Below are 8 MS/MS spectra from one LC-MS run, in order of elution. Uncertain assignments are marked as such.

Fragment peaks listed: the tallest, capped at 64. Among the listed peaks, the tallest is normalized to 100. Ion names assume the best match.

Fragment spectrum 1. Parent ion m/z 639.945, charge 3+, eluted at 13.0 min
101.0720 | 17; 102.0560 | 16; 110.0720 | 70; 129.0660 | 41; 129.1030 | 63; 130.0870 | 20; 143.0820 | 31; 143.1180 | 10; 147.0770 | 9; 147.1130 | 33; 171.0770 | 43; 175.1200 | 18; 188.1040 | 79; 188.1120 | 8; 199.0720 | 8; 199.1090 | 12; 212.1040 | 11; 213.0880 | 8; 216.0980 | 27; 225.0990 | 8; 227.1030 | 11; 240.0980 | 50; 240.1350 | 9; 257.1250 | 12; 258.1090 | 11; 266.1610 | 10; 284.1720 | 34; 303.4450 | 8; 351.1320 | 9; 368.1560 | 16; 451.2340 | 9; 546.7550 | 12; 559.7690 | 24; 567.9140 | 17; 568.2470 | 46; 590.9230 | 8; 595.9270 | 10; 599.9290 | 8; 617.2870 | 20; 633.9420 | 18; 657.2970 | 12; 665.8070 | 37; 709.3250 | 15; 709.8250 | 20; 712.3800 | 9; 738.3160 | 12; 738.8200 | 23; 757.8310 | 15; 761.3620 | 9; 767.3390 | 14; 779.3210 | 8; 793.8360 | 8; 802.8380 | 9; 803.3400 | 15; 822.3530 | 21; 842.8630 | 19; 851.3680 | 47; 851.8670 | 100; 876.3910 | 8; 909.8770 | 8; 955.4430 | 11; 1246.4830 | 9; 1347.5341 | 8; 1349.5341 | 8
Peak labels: 147.1130 y1, 284.1720 y2, 761.3620 y6, 876.3910 y7, 559.7690 y9^2, 617.2870 y10^2, 665.8070 y11^2, 709.3250 y12^2, 258.1090 b2, 129.1030 y1-H2O, 130.0870 y1-NH3, 266.1610 y2-H2O, 657.2970 y5-NH3, 757.8310 y13-H2O^2, 822.3530 y14-NH3^2, 240.0980 b2-H2O, 368.1560 b3-H2O, 102.0560 a1, 633.9420 precursor-H2O^3, 101.0720 imm(Q), 110.0720 imm(H), 709.8250 y12^2 iso1
What it could be: {"EQQDSPDGK(+57.02)DSFQDHK": 0.70}
Observed mass: 1916.813 Da

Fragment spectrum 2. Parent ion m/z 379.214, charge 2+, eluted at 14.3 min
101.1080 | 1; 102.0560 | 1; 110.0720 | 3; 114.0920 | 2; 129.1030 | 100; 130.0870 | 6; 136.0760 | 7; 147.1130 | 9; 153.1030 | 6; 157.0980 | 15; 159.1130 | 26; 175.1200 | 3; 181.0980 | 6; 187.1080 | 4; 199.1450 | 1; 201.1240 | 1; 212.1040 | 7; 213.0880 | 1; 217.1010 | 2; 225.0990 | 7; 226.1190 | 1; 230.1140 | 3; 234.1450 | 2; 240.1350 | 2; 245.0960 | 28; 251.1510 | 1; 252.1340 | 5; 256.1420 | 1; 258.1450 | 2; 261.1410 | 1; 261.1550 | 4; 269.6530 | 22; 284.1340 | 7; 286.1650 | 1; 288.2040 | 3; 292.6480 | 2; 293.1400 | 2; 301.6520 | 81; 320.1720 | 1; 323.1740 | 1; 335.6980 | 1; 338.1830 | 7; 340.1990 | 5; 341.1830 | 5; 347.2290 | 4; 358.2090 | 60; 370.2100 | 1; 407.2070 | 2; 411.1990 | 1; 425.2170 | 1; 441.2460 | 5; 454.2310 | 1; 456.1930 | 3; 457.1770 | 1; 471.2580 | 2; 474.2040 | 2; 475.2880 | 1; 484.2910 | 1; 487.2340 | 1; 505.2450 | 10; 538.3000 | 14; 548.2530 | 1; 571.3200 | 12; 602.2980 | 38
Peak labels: 147.1130 y1, 234.1450 y2, 347.2290 y3, 484.2910 y4, 571.3200 y5, 286.1650 y5^2, 335.6980 y6^2, 187.1080 b2, 411.1990 b4, 129.1030 y1-H2O, 130.0870 y1-NH3, 159.1130 a2, 370.2100 precursor-H2O^2, 101.1080 imm(K), 110.0720 imm(H)
What it could be: {"SVSHISK": 0.85}
PTMs: none; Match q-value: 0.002; Observed mass: 756.413 Da

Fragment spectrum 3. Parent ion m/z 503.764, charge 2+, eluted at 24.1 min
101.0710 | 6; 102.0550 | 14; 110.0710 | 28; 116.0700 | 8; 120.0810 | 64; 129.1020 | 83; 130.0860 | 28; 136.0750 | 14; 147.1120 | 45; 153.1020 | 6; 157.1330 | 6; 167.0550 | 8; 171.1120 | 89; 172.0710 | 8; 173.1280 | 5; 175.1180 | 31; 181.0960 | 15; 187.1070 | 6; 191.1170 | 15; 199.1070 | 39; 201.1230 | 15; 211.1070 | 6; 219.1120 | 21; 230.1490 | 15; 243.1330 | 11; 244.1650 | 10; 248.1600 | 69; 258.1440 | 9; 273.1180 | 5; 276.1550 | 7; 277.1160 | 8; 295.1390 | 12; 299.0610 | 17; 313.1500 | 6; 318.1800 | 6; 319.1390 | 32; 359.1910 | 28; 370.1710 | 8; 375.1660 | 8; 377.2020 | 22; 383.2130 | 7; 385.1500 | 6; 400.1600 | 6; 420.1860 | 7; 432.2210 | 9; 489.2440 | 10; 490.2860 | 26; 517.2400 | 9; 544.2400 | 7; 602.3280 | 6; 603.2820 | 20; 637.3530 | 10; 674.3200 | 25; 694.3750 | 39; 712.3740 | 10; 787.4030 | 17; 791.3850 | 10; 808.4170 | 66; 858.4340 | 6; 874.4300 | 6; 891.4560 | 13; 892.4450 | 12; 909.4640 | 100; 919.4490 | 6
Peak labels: 147.1120 y1, 248.1600 y2, 377.2020 y3, 490.2860 y4, 637.3530 y5, 694.3750 y6, 808.4170 y7, 909.4640 y8, 199.1070 b2, 313.1500 b3, 370.1710 b4, 517.2400 b5, 129.1020 y1-H2O, 130.0860 y1-NH3, 230.1490 y2-H2O, 359.1910 y3-H2O, 791.3850 y7-NH3, 891.4560 y8-H2O, 892.4450 y8-NH3, 181.0960 b2-H2O, 295.1390 b3-H2O, 171.1120 a2, 489.2440 a5, 172.0710 int(NG), 243.1330 int(LE), 273.1180 int(TNG), 318.1800 int(GFL), 319.1390 int(NGF), 420.1860 int(TNGF), 432.2210 int(NGFL), 102.0550 imm(E), 120.0810 imm(F)
What it could be: {"PTNGFLETK": 0.99}
PTMs: none; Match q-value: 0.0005; Observed mass: 1005.513 Da

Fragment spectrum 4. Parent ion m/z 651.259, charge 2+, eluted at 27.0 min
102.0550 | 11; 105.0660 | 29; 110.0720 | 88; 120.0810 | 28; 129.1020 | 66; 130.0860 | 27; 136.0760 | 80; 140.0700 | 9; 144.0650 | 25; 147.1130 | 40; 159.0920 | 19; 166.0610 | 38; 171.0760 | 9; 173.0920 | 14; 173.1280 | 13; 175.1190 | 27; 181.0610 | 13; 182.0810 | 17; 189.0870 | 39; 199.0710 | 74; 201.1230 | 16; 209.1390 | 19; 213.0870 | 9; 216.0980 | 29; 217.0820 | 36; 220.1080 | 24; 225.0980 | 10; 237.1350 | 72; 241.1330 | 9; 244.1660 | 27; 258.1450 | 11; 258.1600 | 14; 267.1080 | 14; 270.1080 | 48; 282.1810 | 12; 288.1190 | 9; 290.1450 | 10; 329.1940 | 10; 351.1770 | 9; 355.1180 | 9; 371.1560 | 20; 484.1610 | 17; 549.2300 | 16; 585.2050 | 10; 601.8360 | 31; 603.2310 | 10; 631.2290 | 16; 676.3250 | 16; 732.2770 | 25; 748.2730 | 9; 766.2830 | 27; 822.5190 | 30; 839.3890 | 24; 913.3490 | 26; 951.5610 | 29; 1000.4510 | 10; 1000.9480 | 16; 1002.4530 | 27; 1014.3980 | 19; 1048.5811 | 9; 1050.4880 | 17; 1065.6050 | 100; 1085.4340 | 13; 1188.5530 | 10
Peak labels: 182.0810 y1, 549.2300 y4, 766.2830 y6, 913.3490 y7, 1014.3980 y8, 1085.4340 y9, 217.0820 b2, 288.1190 b3, 748.2730 y6-H2O, 199.0710 b2-H2O, 270.1080 b3-H2O, 371.1560 b4-H2O, 189.0870 a2, 355.1180 int(GC(+57.02)H), 484.1610 int(GC(+57.02)HE), 102.0550 imm(E), 110.0720 imm(H), 120.0810 imm(F), 136.0760 imm(Y)
What it could be: {"DTATFGC(+57.02)HETY": 0.99}
PTMs: carbamidomethylation on C7; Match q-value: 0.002; Observed mass: 1300.503 Da

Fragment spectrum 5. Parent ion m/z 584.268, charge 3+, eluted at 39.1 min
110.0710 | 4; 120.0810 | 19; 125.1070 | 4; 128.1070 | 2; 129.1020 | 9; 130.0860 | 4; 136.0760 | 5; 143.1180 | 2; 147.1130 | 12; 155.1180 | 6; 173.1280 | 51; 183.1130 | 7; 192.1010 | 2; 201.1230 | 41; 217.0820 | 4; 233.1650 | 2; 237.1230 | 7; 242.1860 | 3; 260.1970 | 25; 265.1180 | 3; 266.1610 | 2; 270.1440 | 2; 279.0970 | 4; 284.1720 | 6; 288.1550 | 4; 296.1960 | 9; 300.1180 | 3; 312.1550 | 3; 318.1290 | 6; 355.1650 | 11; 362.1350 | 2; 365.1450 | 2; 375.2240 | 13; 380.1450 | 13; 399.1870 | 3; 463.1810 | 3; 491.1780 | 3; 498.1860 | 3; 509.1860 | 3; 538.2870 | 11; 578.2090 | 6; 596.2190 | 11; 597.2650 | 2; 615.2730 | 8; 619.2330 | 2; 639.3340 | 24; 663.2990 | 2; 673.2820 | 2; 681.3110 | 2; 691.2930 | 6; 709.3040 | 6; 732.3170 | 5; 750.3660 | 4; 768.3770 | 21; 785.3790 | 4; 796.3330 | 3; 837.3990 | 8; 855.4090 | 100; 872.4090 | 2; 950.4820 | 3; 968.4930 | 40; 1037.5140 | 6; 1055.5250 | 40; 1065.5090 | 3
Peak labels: 147.1130 y1, 284.1720 y2, 615.2730 y5, 785.3790 y7, 872.4090 y8, 732.3170 b7, 129.1020 y1-H2O, 130.0860 y1-NH3, 266.1610 y2-H2O, 597.2650 y5-H2O, 233.1650 a2, 110.0710 imm(H), 120.0810 imm(F)
What it could be: {"IFTSD(-18.01)ADFSGITDDHK": 0.10, "IFTSDAD(-18.01)FSGITDDHK": 0.10, "IFT(-18.01)SDADFSGITDDHK": 0.05, "IFTS(-18.01)DADFSGITDDHK": 0.05}
Observed mass: 1749.782 Da

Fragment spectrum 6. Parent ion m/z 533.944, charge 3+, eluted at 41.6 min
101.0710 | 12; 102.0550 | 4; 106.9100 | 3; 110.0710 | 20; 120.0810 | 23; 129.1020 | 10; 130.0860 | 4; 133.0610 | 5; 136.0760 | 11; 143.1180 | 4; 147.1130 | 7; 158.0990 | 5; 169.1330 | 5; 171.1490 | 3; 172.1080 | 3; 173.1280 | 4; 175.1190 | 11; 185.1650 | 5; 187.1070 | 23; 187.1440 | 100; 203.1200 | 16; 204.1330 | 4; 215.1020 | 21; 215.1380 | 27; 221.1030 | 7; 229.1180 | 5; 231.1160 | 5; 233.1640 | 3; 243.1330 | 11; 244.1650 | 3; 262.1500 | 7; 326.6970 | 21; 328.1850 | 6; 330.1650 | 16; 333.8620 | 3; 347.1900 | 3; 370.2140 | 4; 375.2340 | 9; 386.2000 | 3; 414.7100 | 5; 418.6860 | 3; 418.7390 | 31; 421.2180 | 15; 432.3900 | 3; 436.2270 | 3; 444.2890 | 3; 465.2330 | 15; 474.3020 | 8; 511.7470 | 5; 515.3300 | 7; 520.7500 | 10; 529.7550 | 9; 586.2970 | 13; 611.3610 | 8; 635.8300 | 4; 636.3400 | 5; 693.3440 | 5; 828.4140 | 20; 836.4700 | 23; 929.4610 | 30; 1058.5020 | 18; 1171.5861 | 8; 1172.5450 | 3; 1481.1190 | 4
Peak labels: 175.1190 y1, 262.1500 y2, 375.2340 y3, 474.3020 y4, 611.3610 y5, 386.2000 y6^2, 828.4140 y7, 414.7100 y7^2, 929.4610 y8, 465.2330 y8^2, 1058.5020 y9, 529.7550 y9^2, 1171.5861 y10, 586.2970 y10^2, 635.8300 y11^2, 693.3440 y12^2, 215.1380 b2, 330.1650 b3, 520.7500 y9-H2O^2, 187.1440 a2, 187.1070 int(DV-CO), 215.1020 int(DV), 229.1180 int(LD), 243.1330 int(LE), 328.1850 int(LDV), 102.0550 imm(E), 110.0710 imm(H)
What it could be: {"TLDVLETGC(+57.02)HVLSR": 0.99}
PTMs: carbamidomethylation on C9; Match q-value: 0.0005; Observed mass: 1598.810 Da

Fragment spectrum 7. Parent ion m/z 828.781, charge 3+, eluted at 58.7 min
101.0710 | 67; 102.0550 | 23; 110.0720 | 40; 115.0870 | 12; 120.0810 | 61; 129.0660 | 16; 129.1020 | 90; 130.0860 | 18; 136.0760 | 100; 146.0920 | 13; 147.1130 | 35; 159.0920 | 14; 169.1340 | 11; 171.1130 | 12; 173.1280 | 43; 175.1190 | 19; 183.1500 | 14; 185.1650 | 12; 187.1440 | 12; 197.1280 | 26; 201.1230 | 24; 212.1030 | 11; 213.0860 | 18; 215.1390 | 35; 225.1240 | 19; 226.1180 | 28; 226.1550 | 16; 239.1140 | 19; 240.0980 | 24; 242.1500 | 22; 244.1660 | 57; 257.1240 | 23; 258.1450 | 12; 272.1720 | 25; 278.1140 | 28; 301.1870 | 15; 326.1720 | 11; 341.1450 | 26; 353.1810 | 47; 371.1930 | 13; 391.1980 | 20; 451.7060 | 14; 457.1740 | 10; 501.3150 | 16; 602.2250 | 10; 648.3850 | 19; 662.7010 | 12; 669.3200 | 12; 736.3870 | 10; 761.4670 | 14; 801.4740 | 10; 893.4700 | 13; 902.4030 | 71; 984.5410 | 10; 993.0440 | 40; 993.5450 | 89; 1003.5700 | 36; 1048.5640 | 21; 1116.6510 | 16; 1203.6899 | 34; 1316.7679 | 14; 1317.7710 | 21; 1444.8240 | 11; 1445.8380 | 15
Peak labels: 175.1190 y1, 272.1720 y2, 501.3150 y4, 648.3850 y5, 761.4670 y6, 1003.5700 y9, 1116.6510 y10, 1203.6899 y11, 1316.7679 y12, 1444.8240 y13, 993.0440 y18^2, 371.1930 b3, 984.5410 y18-NH3^2, 1048.5640 y19-NH3^2, 225.1240 b2-H2O, 353.1810 b3-H2O, 102.0550 a1, 215.1390 a2, 258.1450 int(SLG), 341.1450 int(PQD), 669.3200 int(PQDSLQ), 101.0710 imm(Q), 120.0810 imm(F), 993.5450 y18^2 iso1, 1317.7710 y12 iso1, 1445.8380 y13 iso1
What it could be: {"ELQQPQDSLQLSLGNALFTKPR selected as M+1": 0.90}
PTMs: none; Observed mass: 2483.321 Da (M+1 peak)

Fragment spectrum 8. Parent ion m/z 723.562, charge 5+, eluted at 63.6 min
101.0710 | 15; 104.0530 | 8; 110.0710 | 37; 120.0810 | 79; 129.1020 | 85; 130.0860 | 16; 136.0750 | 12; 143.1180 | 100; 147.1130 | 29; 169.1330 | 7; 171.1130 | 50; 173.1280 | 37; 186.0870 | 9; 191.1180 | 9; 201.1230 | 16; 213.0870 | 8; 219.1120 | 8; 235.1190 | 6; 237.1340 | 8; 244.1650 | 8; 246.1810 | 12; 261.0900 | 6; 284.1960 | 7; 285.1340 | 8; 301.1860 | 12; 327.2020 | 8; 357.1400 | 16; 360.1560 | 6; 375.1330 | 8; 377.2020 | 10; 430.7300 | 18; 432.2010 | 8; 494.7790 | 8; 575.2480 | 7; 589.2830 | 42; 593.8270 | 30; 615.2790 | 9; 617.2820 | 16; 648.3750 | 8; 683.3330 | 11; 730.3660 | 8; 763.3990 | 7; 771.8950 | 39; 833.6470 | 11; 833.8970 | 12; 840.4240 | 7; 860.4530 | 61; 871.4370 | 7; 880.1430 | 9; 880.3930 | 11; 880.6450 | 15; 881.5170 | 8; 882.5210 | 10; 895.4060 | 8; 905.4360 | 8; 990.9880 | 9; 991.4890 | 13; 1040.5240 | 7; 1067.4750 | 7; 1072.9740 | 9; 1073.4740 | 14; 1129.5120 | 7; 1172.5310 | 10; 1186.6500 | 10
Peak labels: 147.1130 y1, 246.1810 y2, 173.1280 y3^2, 648.3750 y6, 860.4530 y8, 430.7300 y8^2, 494.7790 y9^2, 1186.6500 y11, 593.8270 y11^2, 771.8950 y15^2, 840.4240 y16^2, 990.9880 y19^2, 1040.5240 y20^2, 905.4360 y25^3, 171.1130 b2, 284.1960 b3, 129.1020 y1-H2O, 130.0860 y1-NH3, 143.1180 a2, 186.0870 int(GQ), 213.0870 int(DP), 235.1190 int(HP), 237.1340 int(VH), 285.1340 int(FH), 327.2020 int(PTK), 357.1400 int(PGSD), 360.1560 int(PFD), 432.2010 int(FFH), 615.2790 int(PDATMV), 101.0710 imm(Q), 104.0530 imm(M), 110.0710 imm(H), 120.0810 imm(F), 991.4890 y19^2 iso1
What it could be: {"GLLGQFFHPFDFQVSDVHPGSDPTKPDATMVVK": 0.90}
PTMs: none; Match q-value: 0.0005; Observed mass: 3612.774 Da

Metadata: Protease used: trypsin. The mass spectrometer was Q Exactive HF-X.